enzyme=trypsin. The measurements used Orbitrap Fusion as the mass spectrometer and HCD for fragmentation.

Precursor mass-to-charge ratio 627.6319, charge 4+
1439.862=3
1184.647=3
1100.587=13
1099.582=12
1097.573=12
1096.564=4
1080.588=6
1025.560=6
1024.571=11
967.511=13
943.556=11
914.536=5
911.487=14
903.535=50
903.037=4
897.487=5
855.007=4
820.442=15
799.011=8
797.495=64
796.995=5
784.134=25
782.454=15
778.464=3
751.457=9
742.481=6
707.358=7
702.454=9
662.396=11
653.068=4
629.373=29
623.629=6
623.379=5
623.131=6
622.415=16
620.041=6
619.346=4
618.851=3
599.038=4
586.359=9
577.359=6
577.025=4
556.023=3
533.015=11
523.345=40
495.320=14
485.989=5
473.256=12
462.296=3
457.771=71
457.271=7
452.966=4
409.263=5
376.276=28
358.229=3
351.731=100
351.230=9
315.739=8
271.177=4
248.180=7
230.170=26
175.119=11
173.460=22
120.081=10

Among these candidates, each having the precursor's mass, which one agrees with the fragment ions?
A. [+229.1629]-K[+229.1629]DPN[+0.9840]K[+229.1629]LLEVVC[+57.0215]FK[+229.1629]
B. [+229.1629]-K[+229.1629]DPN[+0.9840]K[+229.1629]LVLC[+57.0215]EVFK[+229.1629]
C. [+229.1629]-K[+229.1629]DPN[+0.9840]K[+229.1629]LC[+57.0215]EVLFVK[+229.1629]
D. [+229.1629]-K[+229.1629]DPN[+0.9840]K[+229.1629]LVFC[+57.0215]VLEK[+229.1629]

B. The number of matched b and y ions is 12 for A, 21 for B, 12 for C and 12 for D.

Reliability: high, 99%
Fragment annotation:
y1	376.276
y2	523.345
y3	622.415
y4	751.457
y5	911.487
y6	1024.571
y9 2+	797.495
y10 2+	855.007
y11 2+	903.535
b2	702.454
b2 2+	351.731
b4	914.536
b4 2+	457.771
b6 3+	462.296
b7 2+	742.481
b7 3+	495.320
b8 3+	533.015
b9 3+	586.359
b10 2+	943.556
b10 3+	629.373
b11 3+	662.396
parent-H2O 4+	623.131
parent-NH3 4+	623.379
imm F	120.081
intact tag	230.170
parent-NH3 4+ iso1	623.629